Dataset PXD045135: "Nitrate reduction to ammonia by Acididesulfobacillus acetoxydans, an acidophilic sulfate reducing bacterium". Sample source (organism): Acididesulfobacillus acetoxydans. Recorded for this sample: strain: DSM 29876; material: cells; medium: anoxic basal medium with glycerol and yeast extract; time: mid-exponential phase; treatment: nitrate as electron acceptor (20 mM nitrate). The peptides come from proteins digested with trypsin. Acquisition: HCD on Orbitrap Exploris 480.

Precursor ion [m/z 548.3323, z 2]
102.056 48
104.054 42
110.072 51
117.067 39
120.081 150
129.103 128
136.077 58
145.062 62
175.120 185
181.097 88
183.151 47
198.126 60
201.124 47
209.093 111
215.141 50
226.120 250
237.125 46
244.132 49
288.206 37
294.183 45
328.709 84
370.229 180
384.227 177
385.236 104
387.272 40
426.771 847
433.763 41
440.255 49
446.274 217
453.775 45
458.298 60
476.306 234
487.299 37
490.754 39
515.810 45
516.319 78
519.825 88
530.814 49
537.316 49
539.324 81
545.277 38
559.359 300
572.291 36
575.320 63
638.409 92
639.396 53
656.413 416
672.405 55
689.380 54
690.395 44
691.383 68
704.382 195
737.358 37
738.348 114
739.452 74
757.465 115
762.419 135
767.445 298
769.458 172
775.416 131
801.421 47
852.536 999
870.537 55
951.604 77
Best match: GSVLT[Dehydrated]PLGTLR
Est. probability: 0.85
Formula: C49H86N14O14; Explained intensity: 58%; Backbone bonds with an ion: 9 of 10; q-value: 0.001; Organism: Acididesulfobacillus acetoxydans; Measured neutral mass: 1094.650 Da; Residues the ladder does not order: G8-T9
What each peak is: 852.536 -> y8 | 426.771 -> y8++ | 656.413 -> y6 | 559.359 -> y5 | 226.120 -> b3-H2O | 476.306 -> y9++ | 446.274 -> y4 | 175.120 -> y1 | 370.229 -> y7++ | 638.409 -> y6-H2O | 181.097 -> internal-T[Dehydrated]P | 519.825 -> y10++ | 328.709 -> y6++ | 539.324 -> parent-H2O++ | 951.604 -> y9 | 739.452 -> y7 | 145.062 -> b2 | 215.141 -> internal-TL | 244.132 -> b3 | 440.255 -> b5 | 294.183 -> internal-LT[Dehydrated]P | 117.067 -> a2 | 288.206 -> y2